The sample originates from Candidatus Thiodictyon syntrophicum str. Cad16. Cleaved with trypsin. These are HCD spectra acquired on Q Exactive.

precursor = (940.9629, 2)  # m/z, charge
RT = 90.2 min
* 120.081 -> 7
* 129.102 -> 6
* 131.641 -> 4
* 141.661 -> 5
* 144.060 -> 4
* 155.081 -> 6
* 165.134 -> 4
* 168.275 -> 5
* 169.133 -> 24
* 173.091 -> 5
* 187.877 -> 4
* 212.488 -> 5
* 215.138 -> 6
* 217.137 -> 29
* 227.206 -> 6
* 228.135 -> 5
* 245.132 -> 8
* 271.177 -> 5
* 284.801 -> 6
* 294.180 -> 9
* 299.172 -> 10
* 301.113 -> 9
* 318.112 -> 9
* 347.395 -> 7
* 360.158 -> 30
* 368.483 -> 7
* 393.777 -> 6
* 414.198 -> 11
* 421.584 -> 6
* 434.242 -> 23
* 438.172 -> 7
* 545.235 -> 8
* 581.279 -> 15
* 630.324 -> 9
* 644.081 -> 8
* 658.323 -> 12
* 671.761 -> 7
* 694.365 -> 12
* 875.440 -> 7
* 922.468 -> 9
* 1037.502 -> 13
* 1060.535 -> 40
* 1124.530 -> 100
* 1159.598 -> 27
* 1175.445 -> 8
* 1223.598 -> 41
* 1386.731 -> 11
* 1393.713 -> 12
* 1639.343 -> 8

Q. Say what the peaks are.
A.
y4: 434.24
y5: 581.28
y6: 694.37
y8: 922.47
y9: 1037.50
y10: 1124.53
y11: 1223.60
y13: 1393.71
b2: 245.13
b3: 360.16
b6: 545.24
b7: 658.32
y1-H2O: 129.10
y10-CH4SO: 1060.54
y11-CH4SO: 1159.60
y14-CH4SO: 1386.73
a2: 217.14
a7: 630.32
int(GGL): 228.14
int(AGGL): 299.17
int(DAGG): 301.11
int(MDA): 318.11

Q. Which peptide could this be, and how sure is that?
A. IMDAGGLVSDDIIM(ox)GMVK
ID confidence: 95%
Close rivals: none